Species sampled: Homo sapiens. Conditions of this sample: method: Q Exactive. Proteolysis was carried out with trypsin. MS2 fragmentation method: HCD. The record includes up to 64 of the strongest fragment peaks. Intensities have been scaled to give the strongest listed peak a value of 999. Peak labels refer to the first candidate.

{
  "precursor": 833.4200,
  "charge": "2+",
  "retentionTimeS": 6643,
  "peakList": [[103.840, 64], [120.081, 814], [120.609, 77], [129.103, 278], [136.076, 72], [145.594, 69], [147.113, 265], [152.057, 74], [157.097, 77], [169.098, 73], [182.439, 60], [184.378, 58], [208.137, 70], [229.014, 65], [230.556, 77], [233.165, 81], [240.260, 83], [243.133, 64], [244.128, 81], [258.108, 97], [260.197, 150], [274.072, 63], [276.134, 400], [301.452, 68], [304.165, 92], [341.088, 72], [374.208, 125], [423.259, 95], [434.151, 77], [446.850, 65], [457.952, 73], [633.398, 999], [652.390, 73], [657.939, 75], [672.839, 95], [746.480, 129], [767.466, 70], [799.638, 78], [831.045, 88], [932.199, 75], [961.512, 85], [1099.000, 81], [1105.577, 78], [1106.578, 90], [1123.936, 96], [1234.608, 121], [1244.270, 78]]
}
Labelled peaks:
120.081 immonium F
129.103 a1
136.076 immonium Y
147.113 y1
157.097 b1
243.133 int EI
258.108 int QE
260.197 y2
276.134 int FQ
304.165 b2
374.208 int PLY
423.259 y3
633.398 y5
672.839 y11-H2O 2+
746.480 y6
1105.577 y9
1106.578 y9 isotope
1234.608 y10
Candidate: [Carbamyl]-LFQEDDEIPLYLK
Posterior probability: 0.99
Next best: none close
Modifications: carbamylation on the N-terminus
Chemical formula: C77H116N16O25
Precursor error: -2.6 ppm
Backbone bonds with an ion: 9 of 12
Taxon: Homo sapiens
Order taken from the database: D5-E7, P9-L10